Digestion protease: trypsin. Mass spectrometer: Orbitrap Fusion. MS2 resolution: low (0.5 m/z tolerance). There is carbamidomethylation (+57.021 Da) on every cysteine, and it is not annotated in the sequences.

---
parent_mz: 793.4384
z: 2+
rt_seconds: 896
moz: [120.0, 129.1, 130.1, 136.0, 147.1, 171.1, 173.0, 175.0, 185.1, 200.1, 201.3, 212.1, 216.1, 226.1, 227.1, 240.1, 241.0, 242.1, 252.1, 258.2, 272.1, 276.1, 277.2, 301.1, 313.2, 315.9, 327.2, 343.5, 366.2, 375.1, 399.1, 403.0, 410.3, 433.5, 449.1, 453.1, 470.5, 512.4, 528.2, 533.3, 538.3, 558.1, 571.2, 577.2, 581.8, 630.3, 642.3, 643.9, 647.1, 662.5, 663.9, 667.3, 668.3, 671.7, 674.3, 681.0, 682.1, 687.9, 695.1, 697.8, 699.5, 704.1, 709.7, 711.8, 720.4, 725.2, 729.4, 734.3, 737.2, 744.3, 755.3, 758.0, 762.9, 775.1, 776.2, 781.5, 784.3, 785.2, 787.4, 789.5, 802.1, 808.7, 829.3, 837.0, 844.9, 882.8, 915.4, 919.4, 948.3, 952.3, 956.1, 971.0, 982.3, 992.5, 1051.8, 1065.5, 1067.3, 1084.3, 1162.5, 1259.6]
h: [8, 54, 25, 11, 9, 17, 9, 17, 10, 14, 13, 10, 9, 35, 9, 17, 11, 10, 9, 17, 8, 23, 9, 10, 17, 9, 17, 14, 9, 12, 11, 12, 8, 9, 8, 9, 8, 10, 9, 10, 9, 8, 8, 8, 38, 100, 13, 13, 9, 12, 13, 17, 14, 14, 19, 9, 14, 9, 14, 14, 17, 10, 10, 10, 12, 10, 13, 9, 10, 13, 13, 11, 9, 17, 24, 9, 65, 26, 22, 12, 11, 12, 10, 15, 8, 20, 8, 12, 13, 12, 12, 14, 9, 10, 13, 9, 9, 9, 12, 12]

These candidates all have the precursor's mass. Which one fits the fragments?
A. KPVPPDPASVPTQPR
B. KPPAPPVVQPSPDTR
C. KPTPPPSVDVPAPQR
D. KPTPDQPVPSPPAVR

It's C: KPTPPPSVDVPAPQR. The matched b and y ions number 11 for A, 5 for B, 16 for C and 11 for D.

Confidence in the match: 0.99
Peak annotations: 175.0 -> y1, 667.3 -> y6, 1065.5 -> y10, 1162.5 -> y11, 581.8 -> y11 2+, 1259.6 -> y12, 630.3 -> y12 2+, 681.0 -> y13 2+, 226.1 -> b2, 327.2 -> b3, 919.4 -> b9, 453.1 -> y4-H2O, 787.4 -> b8-NH3, 784.3 -> precursor-H2O 2+